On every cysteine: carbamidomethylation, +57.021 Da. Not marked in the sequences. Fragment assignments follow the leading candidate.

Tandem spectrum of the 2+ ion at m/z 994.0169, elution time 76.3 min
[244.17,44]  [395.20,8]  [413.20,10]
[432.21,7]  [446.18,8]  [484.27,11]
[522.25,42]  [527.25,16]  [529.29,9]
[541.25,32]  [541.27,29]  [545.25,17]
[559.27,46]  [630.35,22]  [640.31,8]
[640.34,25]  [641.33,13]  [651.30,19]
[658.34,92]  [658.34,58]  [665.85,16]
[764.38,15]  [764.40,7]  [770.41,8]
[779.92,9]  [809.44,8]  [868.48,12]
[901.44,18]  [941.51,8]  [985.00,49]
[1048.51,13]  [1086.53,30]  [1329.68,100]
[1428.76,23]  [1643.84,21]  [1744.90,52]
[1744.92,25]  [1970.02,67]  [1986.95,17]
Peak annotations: 244.17 y2, 413.20 b4-H2O, 522.25 y4, 541.27 b5-H2O, 559.27 b5, 630.35 a6, 640.34 b6-H2O, 651.30 y5, 658.34 b6, 764.38 y6, 770.41 y13-NH3++, 868.48 b8, 901.44 y7, 985.00 prec-H2O++, 1048.51 y8, 1329.68 y11, 1428.76 y12, 1643.84 y14, 1744.90 y15
Match: EITSQVPLAFHLEYDPK
ID confidence: 99%
Mods: none
Calculated mass: 1986.0098 Da
Mass error: +4.7 ppm
Bond coverage: 11 of 16
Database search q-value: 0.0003
Stretches of unproven order: E1-I2, S4-Q5, P7-L8, Y14-D15, P16-K17

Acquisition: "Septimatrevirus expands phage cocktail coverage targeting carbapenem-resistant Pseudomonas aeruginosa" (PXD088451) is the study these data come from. Enzyme: trypsin. For these measurements the instrument was timsTOF HT.